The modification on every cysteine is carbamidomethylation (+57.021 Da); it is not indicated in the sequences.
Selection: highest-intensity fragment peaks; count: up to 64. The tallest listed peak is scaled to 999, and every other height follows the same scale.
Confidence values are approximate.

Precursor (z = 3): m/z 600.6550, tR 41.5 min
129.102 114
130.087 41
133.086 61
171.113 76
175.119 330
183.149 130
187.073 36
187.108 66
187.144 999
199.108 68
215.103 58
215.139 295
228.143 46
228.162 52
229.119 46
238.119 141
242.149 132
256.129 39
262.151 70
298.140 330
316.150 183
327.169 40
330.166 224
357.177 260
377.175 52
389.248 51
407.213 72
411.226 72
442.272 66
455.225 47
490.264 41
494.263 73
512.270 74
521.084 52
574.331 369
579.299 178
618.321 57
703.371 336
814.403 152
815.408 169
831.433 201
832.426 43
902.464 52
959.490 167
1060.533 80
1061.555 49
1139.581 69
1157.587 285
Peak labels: y1 +R 175.119; y3 +TL 389.248; y5 +GQ 574.331; y6 +E 703.371; y7 +Q 831.433; y8 +A 902.464; y9 +G 959.490; y10 +T 1060.533; y11 +P 1157.587; y11(2+) 579.299; b2 +TI 215.139; b3 +D 330.166; y7-NH3 814.403; y7-H2O(2+) 407.213; y11-H2O 1139.581; b4-H2O 411.226; b5-H2O 512.270; a2 187.144; internal-PT-CO 171.113; internal-EG 187.073; internal-DV-CO 187.108; internal-PT 199.108; internal-DV 215.103; internal-ID 229.119; internal-PTG-H2O 238.119; internal-PTG 256.129; internal-DVT-H2O 298.140; internal-DVT 316.150; internal-PTGAQ 455.225
Proposed sequence: TIDVTIPTGAQEGQTLR
Confidence: firm
Modifications: none | Chemical formula: C76H130N22O28 | Theoretical neutral mass: 1798.9425 Da | Cleavages seen: 11 of 16 | Protein: DnaJ-class molecular chaperone (CCNA_02860, A0A0H3CBN0) | Species: Caulobacter vibrioides | Neutral mass: 1798.943 Da | Order not shown by the fragments: T1-I2, V4-I6, G13-Q14, T15-L16

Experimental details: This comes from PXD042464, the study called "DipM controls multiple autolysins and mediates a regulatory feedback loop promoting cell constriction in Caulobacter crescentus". In terms of species, the sample is from Caulobacter vibrioides. Experimental condition: strain: NA1000 derivative; material: cells; extract: anti-FLAG co-immunoprecipitation after formaldehyde crosslinking. The proteins were cleaved with trypsin. Precursors were fragmented using HCD; instrument: Q Exactive Plus.